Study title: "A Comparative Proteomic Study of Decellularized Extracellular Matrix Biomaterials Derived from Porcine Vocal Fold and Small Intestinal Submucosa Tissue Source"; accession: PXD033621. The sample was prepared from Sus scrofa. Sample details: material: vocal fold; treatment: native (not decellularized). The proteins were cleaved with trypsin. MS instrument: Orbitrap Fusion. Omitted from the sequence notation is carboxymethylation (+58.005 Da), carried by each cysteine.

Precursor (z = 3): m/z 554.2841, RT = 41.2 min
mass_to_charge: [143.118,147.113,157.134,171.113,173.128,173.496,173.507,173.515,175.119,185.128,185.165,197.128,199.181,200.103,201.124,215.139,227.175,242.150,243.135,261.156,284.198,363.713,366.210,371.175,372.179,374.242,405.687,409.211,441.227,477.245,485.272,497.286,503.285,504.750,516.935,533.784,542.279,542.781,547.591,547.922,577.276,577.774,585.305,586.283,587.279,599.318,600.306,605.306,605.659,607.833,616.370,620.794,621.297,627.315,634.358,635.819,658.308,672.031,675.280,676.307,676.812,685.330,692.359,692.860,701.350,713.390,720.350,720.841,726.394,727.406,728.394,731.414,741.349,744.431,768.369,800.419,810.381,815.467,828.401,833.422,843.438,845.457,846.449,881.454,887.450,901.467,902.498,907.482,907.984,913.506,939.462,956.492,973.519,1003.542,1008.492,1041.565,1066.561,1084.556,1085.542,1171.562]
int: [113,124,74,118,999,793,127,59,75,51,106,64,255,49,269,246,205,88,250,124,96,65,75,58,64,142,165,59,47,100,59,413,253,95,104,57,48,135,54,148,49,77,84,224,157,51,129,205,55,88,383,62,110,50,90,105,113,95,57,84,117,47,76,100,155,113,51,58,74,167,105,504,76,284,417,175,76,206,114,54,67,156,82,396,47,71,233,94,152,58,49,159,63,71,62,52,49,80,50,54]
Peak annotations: y1 = 147.113 | y2 = 261.156 | y3 = 374.242 | y4 = 503.285 | y5 = 616.370 | y6 = 744.431 | y7 = 815.467 | y8 = 902.498 | y9 = 1003.542 | b2 = 243.135 | b3 = 372.179 | b7 = 658.308 | y4-H2O = 485.272 | y6-NH3 = 727.406 | y6-H2O²⁺ = 363.713 | y14-NH3²⁺ = 701.350 | b8-H2O = 741.349 | a2 = 215.139
Top candidate: LEEASGATSAQIELNK 99%
Elemental formula: C69H117N19O28 | Monoisotopic mass: 1659.8315 Da | Matched intensity: 22% | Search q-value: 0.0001 | Neutral mass: 1659.830 Da | Residues whose order the peaks leave open: L1-E2, A4-A7